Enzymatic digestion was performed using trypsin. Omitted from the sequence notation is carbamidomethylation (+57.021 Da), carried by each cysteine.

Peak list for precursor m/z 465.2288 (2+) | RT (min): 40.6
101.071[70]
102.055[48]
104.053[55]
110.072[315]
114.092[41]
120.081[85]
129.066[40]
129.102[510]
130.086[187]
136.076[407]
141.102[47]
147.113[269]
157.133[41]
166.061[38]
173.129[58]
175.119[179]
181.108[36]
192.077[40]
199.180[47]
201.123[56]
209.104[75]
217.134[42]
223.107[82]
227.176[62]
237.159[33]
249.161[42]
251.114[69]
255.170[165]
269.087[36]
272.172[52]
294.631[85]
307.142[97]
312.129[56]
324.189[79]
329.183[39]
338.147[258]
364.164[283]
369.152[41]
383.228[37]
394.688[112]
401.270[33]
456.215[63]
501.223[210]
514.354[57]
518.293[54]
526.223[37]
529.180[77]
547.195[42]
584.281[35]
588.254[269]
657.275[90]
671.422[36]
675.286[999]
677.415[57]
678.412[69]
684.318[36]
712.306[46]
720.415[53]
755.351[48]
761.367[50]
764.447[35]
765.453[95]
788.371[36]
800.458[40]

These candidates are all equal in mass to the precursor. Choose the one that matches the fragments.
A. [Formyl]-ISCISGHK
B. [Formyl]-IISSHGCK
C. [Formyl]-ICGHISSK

B
A count of matched b and y ions gives 3 for A, 12 for B and 3 for C.

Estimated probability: 85%
Fragment annotation:
- Imm-H, 110.07
- a1, 114.09
- y1-H2O, 129.10
- y1-NH3, 130.09
- y1, 147.11
- int IS-CO, 173.13
- int IS, 201.12
- a2, 227.18
- b2-H2O, 237.16
- y4++, 251.11
- b2, 255.17
- y5++, 294.63
- y2, 307.14
- int SSH, 312.13
- b3-H2O, 324.19
- y6++, 338.15
- y3, 364.16
- int SSHG, 369.15
- y7++, 394.69
- y4, 501.22
- y5, 588.25
- y6-H2O, 657.28
- y6, 675.29
- y7, 788.37